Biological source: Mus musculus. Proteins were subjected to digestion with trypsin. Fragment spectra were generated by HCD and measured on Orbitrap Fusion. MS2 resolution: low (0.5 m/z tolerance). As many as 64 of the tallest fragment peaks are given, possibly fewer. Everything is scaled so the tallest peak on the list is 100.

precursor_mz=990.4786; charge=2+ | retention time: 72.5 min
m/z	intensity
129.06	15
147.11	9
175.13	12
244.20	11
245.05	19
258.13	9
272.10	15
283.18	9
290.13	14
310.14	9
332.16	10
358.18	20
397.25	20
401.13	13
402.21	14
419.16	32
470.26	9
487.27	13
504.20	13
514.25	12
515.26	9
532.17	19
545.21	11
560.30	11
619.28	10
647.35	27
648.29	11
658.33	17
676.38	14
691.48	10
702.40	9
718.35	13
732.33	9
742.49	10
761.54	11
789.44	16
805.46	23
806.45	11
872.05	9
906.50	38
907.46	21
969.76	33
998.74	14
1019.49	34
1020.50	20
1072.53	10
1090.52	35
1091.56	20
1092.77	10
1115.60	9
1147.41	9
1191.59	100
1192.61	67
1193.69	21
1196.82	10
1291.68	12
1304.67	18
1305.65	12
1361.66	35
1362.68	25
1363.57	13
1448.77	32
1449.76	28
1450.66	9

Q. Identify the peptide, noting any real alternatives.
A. SSDELSGITALTSASYSYK
Confidence in the match: secure, 99%

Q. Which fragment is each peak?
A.
m/z 1191.59: y11
m/z 1192.61: y11 13C
m/z 906.50: y8
m/z 1090.52: y10
m/z 1361.66: y13
m/z 1019.49: y9
m/z 1448.77: y14
m/z 419.16: b4
m/z 1449.76: y14 13C
m/z 647.35: y5
m/z 1362.68: y13 13C
m/z 805.46: y7
m/z 907.46: y8 13C
m/z 397.25: y3
m/z 1091.56: y10 13C
m/z 1020.50: y9 13C
m/z 532.17: b5
m/z 1304.67: y12
m/z 658.33: b7-H2O
m/z 789.44: b8
m/z 272.10: b3-H2O
m/z 129.06: y1-H2O
m/z 290.13: b3
m/z 676.38: b7
m/z 401.13: b4-H2O
m/z 718.35: y6
m/z 504.20: a5
m/z 175.13: b2
m/z 514.25: b5-H2O
m/z 1305.65: y12 13C
m/z 560.30: y4
m/z 806.45: y7 13C
m/z 1072.53: y10-H2O
m/z 619.28: b6
m/z 310.14: y2
m/z 147.11: y1 or a2

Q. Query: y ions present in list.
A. y2, y3, y4, y5, y6, y7, y8, y9, y10, y11, y12, y13 and y14.

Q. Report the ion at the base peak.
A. m/z 1191.59 is y11: the last 11 residues (TALTSASYSYK), charge 1+.

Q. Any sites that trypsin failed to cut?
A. Missed cleavages: none.

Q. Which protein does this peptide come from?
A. Centrosome-associated protein ALMS1 (Alms1, Q8K4E0), residues 706 to 724.